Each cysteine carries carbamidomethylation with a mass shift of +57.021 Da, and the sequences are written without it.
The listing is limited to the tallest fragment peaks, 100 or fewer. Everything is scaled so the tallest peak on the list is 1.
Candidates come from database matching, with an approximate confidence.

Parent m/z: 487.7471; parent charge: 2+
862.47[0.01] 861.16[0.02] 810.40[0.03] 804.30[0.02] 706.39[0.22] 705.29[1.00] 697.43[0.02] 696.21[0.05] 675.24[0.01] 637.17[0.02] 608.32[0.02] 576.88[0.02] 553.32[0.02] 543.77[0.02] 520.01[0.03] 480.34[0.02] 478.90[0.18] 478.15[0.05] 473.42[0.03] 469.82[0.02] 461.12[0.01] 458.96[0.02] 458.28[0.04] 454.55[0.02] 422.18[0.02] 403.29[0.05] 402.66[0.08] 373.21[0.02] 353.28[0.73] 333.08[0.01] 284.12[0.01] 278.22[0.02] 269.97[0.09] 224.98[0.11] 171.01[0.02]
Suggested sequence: IGVPWSCR
How sure: high, 99%
Mods: only the fixed ones
Elemental formula: C43H67N13O11S
Explained intensity: 77%
Bond coverage: 3 of 7
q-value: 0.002
From protein: Renalase (Rnls, A7RDN6)
Location: 206-213
Organism: Mus musculus
Observed mass: 973.480 Da
Order not shown by the fragments: I1-G2, P4-W5, S6-R8
Peak identities: {"y5": 705.29, "y5++": 353.28, "y5 isotope": 706.39, "prec-H2O++": 478.90, "b3": 269.97, "y6++": 402.66, "b2": 171.01, "y3": 422.18, "b5": 553.32}

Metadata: Sample: Mus musculus. The peptides come from proteins digested with trypsin. Acquired on LTQ Orbitrap with CID. The fragment scans are low resolution (about ±0.5 m/z).